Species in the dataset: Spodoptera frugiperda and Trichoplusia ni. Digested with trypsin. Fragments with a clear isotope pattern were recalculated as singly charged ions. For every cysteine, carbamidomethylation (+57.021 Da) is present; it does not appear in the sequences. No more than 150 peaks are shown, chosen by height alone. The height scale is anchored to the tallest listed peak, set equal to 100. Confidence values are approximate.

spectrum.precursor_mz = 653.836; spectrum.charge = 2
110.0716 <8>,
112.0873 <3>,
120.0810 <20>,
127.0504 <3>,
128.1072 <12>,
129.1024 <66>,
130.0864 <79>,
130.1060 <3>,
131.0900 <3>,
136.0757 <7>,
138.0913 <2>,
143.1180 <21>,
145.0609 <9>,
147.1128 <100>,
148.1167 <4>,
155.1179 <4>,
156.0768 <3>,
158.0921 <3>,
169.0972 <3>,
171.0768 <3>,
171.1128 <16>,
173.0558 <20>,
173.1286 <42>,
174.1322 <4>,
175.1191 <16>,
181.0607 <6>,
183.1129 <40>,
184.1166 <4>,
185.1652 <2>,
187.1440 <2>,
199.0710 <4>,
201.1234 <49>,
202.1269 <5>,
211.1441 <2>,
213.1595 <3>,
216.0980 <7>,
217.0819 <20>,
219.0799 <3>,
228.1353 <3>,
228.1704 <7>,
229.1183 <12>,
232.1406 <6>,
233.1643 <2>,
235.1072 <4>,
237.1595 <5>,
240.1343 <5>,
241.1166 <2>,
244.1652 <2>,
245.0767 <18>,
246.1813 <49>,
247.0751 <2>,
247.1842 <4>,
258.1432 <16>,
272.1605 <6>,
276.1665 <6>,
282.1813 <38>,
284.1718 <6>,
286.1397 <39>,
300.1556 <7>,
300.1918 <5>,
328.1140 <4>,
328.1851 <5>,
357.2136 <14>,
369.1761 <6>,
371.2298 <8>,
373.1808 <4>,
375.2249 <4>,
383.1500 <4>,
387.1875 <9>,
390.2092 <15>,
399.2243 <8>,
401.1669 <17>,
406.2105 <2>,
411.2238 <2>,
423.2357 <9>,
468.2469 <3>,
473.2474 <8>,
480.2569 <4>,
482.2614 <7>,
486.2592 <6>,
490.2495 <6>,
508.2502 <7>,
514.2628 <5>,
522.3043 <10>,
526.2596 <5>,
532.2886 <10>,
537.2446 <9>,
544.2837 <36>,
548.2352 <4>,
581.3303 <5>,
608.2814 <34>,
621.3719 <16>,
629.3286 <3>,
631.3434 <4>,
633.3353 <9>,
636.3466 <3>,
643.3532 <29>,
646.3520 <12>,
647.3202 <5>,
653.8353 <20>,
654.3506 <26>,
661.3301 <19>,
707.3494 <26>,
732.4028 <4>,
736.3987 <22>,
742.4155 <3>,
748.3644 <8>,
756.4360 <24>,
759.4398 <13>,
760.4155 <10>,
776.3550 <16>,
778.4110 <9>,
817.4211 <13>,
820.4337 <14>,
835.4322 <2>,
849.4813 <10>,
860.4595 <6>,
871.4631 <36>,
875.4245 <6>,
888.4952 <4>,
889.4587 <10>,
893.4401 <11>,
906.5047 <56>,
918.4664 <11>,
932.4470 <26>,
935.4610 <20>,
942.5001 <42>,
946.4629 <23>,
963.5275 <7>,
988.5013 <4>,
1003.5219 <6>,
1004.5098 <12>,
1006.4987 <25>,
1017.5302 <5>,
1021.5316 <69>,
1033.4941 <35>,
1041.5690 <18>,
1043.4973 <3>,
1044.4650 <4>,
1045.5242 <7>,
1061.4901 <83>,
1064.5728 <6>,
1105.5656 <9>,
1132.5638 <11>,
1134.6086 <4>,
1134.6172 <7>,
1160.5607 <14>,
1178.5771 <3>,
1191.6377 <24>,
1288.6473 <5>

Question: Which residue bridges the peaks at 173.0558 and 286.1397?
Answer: Subtraction gives 113.0839, which matches the residue mass of leucine or isoleucine (L/I) (113.0841).

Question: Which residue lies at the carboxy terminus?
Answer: K = lysine.

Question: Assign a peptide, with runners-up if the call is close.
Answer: DGLDFLRDEVK
Conf.: very strong, 99%

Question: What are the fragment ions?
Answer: y_1 +K = 147.1128, y_2 +V = 246.1813, y_3 +E = 375.2249, y_4 +D = 490.2495, y_5 +R = 646.3520, y_6 +L = 759.4398, y_7 +F = 906.5047, y_8 +D = 1021.5316, y_9 +L = 1134.6172, y_10 +G = 1191.6377, b_2 +DG = 173.0558, b_3 +L = 286.1397, b_4 +D = 401.1669, b_5 +F = 548.2352, b_7 +LR = 817.4211, b_8 +D = 932.4470, b_9 +E = 1061.4901, b_10 +V = 1160.5607, y_1-H2O = 129.1024, y_1-NH3 = 130.0864, y_2-H2O = 228.1704, y_3-H2O = 357.2136, y_5-NH3 = 629.3286, y_6-NH3 = 742.4155, y_7-H2O = 888.4952, y_8-H2O = 1003.5219, y_8-NH3 = 1004.5098, b_9-NH3 = 1044.4650, a_2 = 145.0609, a_3 = 258.1432, a_9 = 1033.4941, a_10 = 1132.5638, prec(2+) = 653.8353, int(LRDE) = 514.2628, int(DFLR) = 532.2886, R-NH3 immonium = 112.0873, F immonium = 120.0810, y_1-H2O M+1 = 130.1060, y_1-NH3 M+1 = 131.0900, y_1 M+1 = 148.1167, y_2 M+1 = 247.1842

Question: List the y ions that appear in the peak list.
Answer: y1, y2, y3, y4, y5, y6, y7, y8, y9 and y10.

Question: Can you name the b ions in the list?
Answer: b2, b3, b4, b5, b7, b8, b9 and b10.